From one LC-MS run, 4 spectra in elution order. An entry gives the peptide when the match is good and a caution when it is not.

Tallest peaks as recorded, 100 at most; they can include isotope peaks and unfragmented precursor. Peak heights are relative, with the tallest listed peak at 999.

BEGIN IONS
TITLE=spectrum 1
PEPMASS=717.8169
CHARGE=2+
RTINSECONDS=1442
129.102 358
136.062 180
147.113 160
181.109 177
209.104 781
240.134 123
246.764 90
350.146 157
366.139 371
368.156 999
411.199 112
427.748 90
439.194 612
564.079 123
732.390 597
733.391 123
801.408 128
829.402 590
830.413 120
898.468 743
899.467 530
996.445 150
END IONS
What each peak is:
129.10	y1-H2O
147.11	y1
181.11	internal-HA-CO
209.10	internal-HA
350.15	b3-H2O
368.16	b3
411.20	a4
439.19	b4
732.39	y8
733.39	y8 iso1
801.41	y9-H3PO4
898.47	y10-H3PO4
899.47	y10-H3PO4 iso1
996.45	y10
Interpretation: TEHAPS(ph)PSSGGTVK (90%)
Order not fixed by the main ion series: T1-H3, P5-S6, P7-V13

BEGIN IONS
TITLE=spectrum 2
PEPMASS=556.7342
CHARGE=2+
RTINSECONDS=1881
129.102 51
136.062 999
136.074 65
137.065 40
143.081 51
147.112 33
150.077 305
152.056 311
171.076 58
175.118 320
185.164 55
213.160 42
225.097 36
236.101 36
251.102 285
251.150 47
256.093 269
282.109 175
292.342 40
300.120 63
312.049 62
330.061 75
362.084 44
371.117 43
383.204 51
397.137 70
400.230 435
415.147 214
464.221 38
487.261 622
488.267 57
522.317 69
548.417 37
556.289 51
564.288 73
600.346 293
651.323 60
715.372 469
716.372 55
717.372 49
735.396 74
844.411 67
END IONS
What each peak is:
171.08	b2-H3PO4
175.12	y1
300.12	b3-H3PO4
383.20	y3-NH3
400.23	y3
415.15	b4-H3PO4
487.26	y4
488.27	y4 iso1
600.35	y5
715.37	y6
716.37	y6 iso1
717.37	y6 iso2
844.41	y7
Interpretation: S(ph)TEDLSPQR (55%) or ST(ph)EDLSPQR (45%)

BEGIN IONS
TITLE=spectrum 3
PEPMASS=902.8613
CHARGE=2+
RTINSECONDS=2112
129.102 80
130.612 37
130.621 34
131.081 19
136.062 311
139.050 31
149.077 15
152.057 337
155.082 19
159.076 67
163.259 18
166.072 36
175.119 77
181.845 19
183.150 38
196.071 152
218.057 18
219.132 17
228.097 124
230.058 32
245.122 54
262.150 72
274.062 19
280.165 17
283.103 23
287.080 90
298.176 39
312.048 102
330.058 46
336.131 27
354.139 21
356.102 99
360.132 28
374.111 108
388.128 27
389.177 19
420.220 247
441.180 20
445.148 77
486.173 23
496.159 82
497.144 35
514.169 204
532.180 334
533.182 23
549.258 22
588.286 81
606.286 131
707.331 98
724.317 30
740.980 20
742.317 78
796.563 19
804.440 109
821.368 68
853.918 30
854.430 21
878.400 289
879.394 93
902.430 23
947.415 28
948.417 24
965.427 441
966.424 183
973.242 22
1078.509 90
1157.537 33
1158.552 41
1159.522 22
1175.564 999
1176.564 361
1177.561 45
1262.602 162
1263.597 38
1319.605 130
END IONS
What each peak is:
131.08	a2
159.08	b2
175.12	y1
218.06	internal-C(cam)G
228.10	b3-H3PO4
245.12	y2-NH3
262.15	y2
280.17	internal-SPL-H2O
298.18	internal-SPL
388.13	b4-H3PO4
420.22	y4
445.15	b5-H3PO4
532.18	b6-H3PO4
533.18	b6-H3PO4 iso1
549.26	y5
588.29	y12^2
606.29	y6
707.33	y7
742.32	b8-H3PO4
821.37	y8
878.40	y9
947.42	y10-H2O
948.42	y10-H2O iso1
965.43	y10
966.42	y10 iso1
1078.51	y11
1157.54	y12-H2O
1158.55	y12-NH3
1175.56	y12
1176.56	y12 iso1
1177.56	y12 iso2
1262.60	y13
1263.60	y13 iso1
1319.61	y14
Interpretation: SAS(ph)C(cam)GSPLSGNTGEGTSR (95%)
Order not fixed by the main ion series: S1-A2, S3-C4, G15-T16

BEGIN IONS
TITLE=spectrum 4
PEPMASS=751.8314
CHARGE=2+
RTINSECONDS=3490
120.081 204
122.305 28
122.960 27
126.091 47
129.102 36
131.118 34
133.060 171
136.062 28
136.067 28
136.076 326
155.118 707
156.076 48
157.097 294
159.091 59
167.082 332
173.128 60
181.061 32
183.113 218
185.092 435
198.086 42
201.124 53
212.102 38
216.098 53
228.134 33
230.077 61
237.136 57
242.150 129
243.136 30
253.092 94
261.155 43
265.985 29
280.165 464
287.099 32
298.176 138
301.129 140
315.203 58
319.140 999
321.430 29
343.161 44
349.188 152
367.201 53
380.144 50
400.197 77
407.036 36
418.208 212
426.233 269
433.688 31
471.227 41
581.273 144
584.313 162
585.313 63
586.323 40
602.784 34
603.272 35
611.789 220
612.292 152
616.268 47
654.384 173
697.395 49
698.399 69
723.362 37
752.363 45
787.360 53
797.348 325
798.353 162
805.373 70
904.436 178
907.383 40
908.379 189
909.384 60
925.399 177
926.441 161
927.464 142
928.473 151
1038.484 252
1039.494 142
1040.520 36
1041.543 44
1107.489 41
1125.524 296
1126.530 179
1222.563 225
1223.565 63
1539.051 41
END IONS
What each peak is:
136.08	imm(Y)
157.10	internal-PS-CO
167.08	internal-PS-H2O
173.13	internal-SL-CO
183.11	b2-H3PO4
185.09	internal-PS
198.09	internal-QS-H2O
201.12	internal-SL
216.10	internal-QS
237.14	internal-VH
242.15	internal-LQ
253.09	a2
280.17	b3-H3PO4
298.18	internal-IPS
301.13	y2-H2O
319.14	y2
367.20	b4-H3PO4
380.14	internal-SEY
400.20	y3-H2O
418.21	y3
426.23	internal-PSLQ
581.27	y4
602.78	y10-H2O^2
603.27	y10-NH3^2
611.79	y10^2
612.29	y10^2 iso1
797.35	y6
798.35	y6 iso1
907.38	y7-H2O
908.38	y7-NH3
909.38	y7-NH3 iso1
925.40	y7
1038.48	y8
1039.49	y8 iso1
1107.49	y9-H2O
1125.52	y9
1126.53	y9 iso1
1222.56	y10
1223.57	y10 iso1
Interpretation: S(ph)IPSLQSEYVHY (99%)
Order not fixed by the main ion series: S1-I2, S7-E8, H11-Y12

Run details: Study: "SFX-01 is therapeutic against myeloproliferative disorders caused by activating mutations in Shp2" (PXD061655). The biological source of the sample is Mus musculus. Experimental condition: material: CD11b+ myeloid bone marrow cells; genotype: Ptpn11 D61G heterozygous; time: 2 h; medium: serum-free medium; extract: TiO2-enriched phosphopeptides. Digest: trypsin. The experiment used Q Exactive as its mass spectrometer.